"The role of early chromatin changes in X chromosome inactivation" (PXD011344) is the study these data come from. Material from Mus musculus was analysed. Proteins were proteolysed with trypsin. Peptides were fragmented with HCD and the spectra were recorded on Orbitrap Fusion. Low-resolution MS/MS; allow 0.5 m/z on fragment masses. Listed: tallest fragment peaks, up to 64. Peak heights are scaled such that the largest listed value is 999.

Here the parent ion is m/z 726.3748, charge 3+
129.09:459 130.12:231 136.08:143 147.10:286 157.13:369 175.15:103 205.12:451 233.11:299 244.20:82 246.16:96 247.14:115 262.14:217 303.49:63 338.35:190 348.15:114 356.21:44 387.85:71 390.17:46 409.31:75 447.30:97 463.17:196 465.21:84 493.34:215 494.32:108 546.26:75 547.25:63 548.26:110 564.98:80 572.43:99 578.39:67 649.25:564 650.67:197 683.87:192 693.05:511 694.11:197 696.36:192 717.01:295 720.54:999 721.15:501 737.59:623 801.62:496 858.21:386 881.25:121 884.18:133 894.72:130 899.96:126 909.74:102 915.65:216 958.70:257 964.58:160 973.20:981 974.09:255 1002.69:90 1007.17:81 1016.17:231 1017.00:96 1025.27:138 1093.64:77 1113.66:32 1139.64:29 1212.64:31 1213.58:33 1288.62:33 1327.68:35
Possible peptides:
  TMDDLKSEELAREIVGKDK: high, 99%
Calculated mass: 2176.1045 Da | Mass error: -0.9 ppm | Cleavages seen: 12 of 18 | Measured neutral mass: 2176.103 Da | Order not fixed by the main ion series: S7-E9, L10-I14
Explained peaks: y1-H2O 129.09, y1 147.10, a2 205.12, b2 233.11, y2-H2O 244.20, y2 262.14, b3 348.15, y3 390.17, y4 447.30, b4 463.17, y5 546.26, a5 548.26, y10++ 564.98, y17+++ 649.25, y18+++ 693.05, precursor-H2O+++ 720.54, y13++ 737.59, y14++ 801.62, y15++ 858.21, b16++ 894.72, y16++ 915.65, b17++ 958.70, y17++ 973.20, b18-H2O++ 1007.17, b18++ 1016.17